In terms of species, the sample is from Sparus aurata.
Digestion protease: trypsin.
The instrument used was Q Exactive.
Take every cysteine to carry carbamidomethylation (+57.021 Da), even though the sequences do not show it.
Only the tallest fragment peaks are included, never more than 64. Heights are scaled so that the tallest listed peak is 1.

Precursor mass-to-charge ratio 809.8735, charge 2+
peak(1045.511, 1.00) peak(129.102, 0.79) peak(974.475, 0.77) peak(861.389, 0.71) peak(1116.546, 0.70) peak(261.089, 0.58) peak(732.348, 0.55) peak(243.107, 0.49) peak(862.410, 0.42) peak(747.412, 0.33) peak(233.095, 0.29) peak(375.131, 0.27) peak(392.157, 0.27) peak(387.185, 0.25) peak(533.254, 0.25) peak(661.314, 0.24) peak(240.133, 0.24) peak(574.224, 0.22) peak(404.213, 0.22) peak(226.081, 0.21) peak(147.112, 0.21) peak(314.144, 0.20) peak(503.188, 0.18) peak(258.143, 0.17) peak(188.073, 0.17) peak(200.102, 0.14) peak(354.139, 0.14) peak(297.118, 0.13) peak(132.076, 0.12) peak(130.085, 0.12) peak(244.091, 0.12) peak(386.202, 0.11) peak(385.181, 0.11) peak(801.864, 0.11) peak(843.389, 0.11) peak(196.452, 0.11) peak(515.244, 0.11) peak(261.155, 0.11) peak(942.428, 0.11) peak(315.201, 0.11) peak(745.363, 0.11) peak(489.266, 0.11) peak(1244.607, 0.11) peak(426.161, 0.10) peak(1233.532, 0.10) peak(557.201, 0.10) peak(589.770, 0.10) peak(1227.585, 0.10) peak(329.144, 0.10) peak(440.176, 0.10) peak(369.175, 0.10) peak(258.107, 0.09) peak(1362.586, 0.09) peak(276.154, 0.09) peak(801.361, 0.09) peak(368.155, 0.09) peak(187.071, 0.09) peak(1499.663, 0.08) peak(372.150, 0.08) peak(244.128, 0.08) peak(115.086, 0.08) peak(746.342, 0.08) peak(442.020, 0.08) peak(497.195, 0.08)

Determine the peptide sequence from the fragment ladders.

The precursor m/z of 809.8735 at charge 2+ translates to a neutral mass of 1617.732 Da.

With water plus a proton (19.018) as the starting point, the y ladder from the C-terminus reads:
y1 147.112: +128.094 = K
y2 276.154: +129.042 = E
y3 404.213: +128.059 = Q
y4 533.254: +129.041 = E
y5 661.314: +128.060 = Q
y6 732.348: +71.034 = A
y7 861.389: +129.041 = E
y8 974.475: +113.086 = L/I
y9 1045.511: +71.036 = A
y10 1116.546: +71.035 = A
y11 1244.607: +128.061 = Q
Beyond the last y ion, up to the whole peptide (MH+): 374.13 = residues not identified by this step

Reading from the N-terminal end, the b series starts at a proton (1.007):
b2 261.089: +260.082 = perhaps E + M (order unknown)
b3 375.131: +114.042 = N
b4 503.188: +128.057 = Q
b5 574.224: +71.036 = A

Sequence with mass gaps: [260.082]NQAALEAQEQEK. L is written for L/I.

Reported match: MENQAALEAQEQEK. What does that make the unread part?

260.082 Da is ME, whose residues add up to 260.083.
Its calculated mass is 1617.730 Da, and the precursor gives 1617.732.

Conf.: 0.99
Annotation:
mz,ion
1045.51,y(9)
129.10,y(1)-H2O
974.48,y(8)
861.39,y(7)
1116.55,y(10)
261.09,b(2)
732.35,y(6)
243.11,int(NQ)
233.10,a(2)
375.13,b(3)
387.19,y(3)-NH3
533.25,y(4)
661.31,y(5)
574.22,b(5)
404.21,y(3)
226.08,int(EN-H2O)
147.11,y(1)
314.14,int(NQA)
503.19,b(4)
258.14,y(2)-H2O
200.10,int(QA)
354.14,int(ENQ-H2O)
130.09,y(1)-NH3
244.09,int(EN)
386.20,y(3)-H2O
385.18,int(NQAA)
801.86,p-NH3^2+ isotope
843.39,y(7)-H2O
515.24,y(4)-H2O
1244.61,y(11)
557.20,b(5)-NH3
1227.59,y(11)-NH3
329.14,int(EAQ)
258.11,int(QE)
276.15,y(2)
801.36,p-NH3^2+
372.15,int(ENQ)